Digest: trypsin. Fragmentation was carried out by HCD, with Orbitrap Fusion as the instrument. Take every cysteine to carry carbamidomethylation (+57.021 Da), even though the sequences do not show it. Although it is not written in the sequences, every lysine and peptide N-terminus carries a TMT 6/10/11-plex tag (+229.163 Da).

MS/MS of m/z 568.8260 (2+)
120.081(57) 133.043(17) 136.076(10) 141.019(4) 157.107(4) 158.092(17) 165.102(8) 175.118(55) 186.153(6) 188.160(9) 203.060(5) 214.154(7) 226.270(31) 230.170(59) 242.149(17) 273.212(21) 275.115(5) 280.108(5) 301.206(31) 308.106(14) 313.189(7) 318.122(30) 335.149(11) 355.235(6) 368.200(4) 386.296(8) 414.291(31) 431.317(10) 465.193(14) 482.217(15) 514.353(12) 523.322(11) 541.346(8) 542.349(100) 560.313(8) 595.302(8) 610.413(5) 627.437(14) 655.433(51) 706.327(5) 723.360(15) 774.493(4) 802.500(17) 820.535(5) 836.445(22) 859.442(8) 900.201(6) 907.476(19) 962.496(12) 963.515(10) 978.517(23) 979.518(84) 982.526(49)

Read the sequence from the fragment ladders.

The precursor ion at m/z 568.8260 carries charge 2+, so its neutral mass is 1135.637 Da.

y ions, from the C-terminus, starting at water plus a proton (19.018):
y1 175.118: +156.100 = R
y2 335.149: +160.031 = C(+57.02)
y3 482.217: +147.068 = F
y4 595.302: +113.085 = L/I
y5 723.360: +128.058 = Q
y6 836.445: +113.085 = L/I
What remains between the final y ion and the whole peptide (MH+)? 300.20 = A with the terminal +229.16

b-ion series, N-terminus onward, starting at 1.007 (a proton):
b1 301.206: +300.199 = A with the terminal +229.16
b2 414.291: +113.085 = L/I
b3 542.349: +128.058 = Q
b4 655.433: +113.084 = L/I
b5 802.500: +147.067 = F
Difference between MH+ less water and the last b ion: 316.13 = maybe C(+57.02) + R; order not shown

The spectrum is assigned to ALQIFCR, calculated mass 1135.637 Da. The steps do not tell L from I, so the letters chosen there are not shown by the ladders.

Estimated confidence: high
Marked peaks: 120.081 imm. F; 133.043 imm. C(cam); 157.107 y(1)-H2O+; 158.092 y(1)-NH3+; 175.118 y(1)+; 214.154 LQ-CO internal; 230.170 tag ion; 242.149 LQ internal; 273.212 a(1)+; 280.108 FC-CO internal; 301.206 b(1)+; 308.106 FC internal; 318.122 y(2)-NH3+; 335.149 y(2)+; 355.235 LQI internal; 386.296 a(2)+; 414.291 b(2)+; 465.193 y(3)-NH3+; 482.217 y(3)+; 514.353 a(3)+; 542.349 b(3)+; 560.313 precursor-NH3++; 595.302 y(4)+; 627.437 a(4)+; 655.433 b(4)+; 706.327 y(5)-NH3+; 723.360 y(5)+; 802.500 b(5)+; 836.445 y(6)+